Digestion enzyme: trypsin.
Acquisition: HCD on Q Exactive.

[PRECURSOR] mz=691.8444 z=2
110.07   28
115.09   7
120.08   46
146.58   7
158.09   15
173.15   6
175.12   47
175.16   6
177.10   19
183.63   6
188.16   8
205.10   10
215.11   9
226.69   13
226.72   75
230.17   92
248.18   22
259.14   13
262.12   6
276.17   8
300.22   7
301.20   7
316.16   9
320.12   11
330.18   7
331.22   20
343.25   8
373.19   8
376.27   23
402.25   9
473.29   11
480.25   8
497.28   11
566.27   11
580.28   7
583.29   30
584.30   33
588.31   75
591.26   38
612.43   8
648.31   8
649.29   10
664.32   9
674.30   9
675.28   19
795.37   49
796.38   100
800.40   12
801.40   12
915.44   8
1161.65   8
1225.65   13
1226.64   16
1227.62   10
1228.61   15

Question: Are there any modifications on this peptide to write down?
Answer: Yes. Mods: a TMT 6/10/11-plex tag on the N-terminus.

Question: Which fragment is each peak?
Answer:
* 175.12 = y1 +R
* 583.29 = y4 +NFF
* 795.37 = y6 +PD
* 331.22 = b1 +[TMT6plex]-T
* 402.25 = b2 +A
* 473.29 = b3 +A
* 588.31 = b4 +D
* 800.40 = b6 +PD
* 158.09 = y1-NH3
* 566.27 = y4-NH3
* 120.08 = immonium F
* 230.17 = cleaved tag

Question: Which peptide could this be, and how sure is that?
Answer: [TMT6plex]-TAADPDNFFR
Confidence: 99%
Other possibilities: none close